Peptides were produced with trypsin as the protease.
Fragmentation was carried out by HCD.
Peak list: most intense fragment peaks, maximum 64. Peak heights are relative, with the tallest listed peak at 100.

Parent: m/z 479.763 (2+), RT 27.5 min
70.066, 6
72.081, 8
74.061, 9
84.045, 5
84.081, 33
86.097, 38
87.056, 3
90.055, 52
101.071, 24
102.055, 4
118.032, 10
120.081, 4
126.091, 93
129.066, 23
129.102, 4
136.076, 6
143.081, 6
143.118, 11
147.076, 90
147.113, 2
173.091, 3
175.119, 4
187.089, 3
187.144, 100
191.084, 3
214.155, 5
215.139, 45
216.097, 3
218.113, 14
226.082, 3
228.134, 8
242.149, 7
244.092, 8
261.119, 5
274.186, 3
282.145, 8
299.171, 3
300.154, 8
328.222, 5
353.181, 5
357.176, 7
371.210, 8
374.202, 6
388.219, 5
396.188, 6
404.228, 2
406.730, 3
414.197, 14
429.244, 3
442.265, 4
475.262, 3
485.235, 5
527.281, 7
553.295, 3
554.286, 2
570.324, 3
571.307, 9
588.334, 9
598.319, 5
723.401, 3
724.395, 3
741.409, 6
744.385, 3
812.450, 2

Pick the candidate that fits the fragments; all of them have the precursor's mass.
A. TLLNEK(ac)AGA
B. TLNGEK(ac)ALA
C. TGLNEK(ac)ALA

Answer: A, TLLNEK(ac)AGA. Matches (b and y ions) = 14 for A, 4 for B and 2 for C.

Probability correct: 90%
Peak labels: 187.144 a2; 126.091 imm. K(ac)-NH3; 147.076 y2; 90.055 y1; 215.139 b2; 86.097 imm. L/I; 129.066 y2-H2O; 218.113 y3; 414.197 internal NEK(ac); 143.118 imm. K(ac); 571.307 b5; 74.061 a1; 282.145 internal EK(ac)-H2O; 371.210 b6 2+; 244.092 internal NE; 300.154 internal EK(ac); 228.134 internal LN; 357.176 internal LNE; 242.149 internal K(ac)A; 527.281 internal LNEK(ac); 396.188 internal NEK(ac)-H2O; 741.409 b6; 388.219 y4; 328.222 b3; 84.045 imm. E-H2O; 214.155 internal K(ac)A-CO; 485.235 internal NEK(ac)A; 102.055 imm. E; 442.265 b4; 299.171 internal K(ac)AG; 553.295 b5-H2O; 87.056 imm. N; 406.730 b7 2+; 723.401 b6-H2O; 226.082 internal NE-H2O; 744.385 y7; 429.244 y8 2+; 216.097 internal NE-CO; 554.286 b5-NH3; 812.450 b7